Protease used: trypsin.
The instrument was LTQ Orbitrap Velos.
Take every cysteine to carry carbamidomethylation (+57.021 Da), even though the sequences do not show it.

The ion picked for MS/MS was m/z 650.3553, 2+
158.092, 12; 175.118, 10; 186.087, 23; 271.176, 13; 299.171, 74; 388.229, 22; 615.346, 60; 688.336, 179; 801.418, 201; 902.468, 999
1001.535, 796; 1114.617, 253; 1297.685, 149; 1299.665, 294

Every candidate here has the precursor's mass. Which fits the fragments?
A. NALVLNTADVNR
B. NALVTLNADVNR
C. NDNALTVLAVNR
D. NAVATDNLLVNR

B

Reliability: secure, 99%
Peaks accounted for: {"175.118": "y1", "388.229": "y3", "688.336": "y6", "801.418": "y7", "902.468": "y8", "1001.535": "y9", "1114.617": "y10", "186.087": "b2", "299.171": "b3", "158.092": "a2", "271.176": "a3"}